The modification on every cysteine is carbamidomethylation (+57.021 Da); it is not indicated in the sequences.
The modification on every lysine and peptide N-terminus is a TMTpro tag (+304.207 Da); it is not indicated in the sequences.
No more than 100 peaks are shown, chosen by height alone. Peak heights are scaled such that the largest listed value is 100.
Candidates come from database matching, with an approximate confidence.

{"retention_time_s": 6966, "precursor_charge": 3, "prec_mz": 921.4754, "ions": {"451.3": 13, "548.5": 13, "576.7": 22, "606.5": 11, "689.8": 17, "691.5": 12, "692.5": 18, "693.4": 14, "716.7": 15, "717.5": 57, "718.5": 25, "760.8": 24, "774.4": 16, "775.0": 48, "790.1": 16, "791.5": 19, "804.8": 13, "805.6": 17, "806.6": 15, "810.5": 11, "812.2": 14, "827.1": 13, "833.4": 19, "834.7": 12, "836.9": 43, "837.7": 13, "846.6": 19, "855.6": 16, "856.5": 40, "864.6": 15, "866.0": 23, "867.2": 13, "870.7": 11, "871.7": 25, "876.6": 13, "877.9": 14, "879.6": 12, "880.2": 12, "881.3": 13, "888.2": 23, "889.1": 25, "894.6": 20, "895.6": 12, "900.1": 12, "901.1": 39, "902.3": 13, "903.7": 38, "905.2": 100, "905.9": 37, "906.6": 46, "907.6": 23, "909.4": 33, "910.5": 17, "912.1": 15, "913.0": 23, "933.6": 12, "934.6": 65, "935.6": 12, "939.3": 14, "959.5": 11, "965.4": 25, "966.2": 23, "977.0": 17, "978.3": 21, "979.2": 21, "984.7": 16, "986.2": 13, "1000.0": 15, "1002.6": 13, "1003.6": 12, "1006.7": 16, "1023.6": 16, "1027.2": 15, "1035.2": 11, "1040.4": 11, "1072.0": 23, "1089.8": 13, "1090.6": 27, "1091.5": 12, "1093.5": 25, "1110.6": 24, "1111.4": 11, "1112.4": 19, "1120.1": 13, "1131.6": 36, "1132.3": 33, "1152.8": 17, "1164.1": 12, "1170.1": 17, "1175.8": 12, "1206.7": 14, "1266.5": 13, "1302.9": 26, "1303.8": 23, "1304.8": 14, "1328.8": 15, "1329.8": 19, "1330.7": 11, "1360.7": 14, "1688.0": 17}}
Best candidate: TAVSGLTPGSGGLGNVDEEPTSVTGR
ID confidence: good, 90%
Calculated mass: 2761.4055 Da | Precursor error: -0.4 ppm | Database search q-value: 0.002 | Source protein: Bridge-like lipid transfer protein family member 1 (BLTP1, Q2LD37)
Fragment assignments: 548.5 = a_3; 717.5 = y_7; 718.5 = y_7 isotope; 836.9 = b_16^2; 846.6 = y_8; 894.6 = b_17^2; 934.6 = b_7; 935.6 = b_7 isotope; 965.4 = y_20^2; 1023.6 = b_19^2; 1072.0 = b_20^2; 1090.6 = y_10; 1091.5 = y_10 isotope; 1175.8 = b_10; 1266.5 = b_24^2; 1360.7 = y_13

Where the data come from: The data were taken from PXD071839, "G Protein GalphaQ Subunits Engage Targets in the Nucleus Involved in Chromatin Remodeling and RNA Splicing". The biological source of the sample is Homo sapiens. Conditions of this sample: strain: HEK293A; material: cells; extract: streptavidin pulldown of biotinylated proteins; multiplexed conditions: Galphaq(Q209L)-TurboID, Galphaq(wild type)-TurboID, TurboID-CaaX control. The proteins underwent trypsin digestion. Setup: Orbitrap Fusion, CID. The fragment scans are low resolution (about ±0.5 m/z).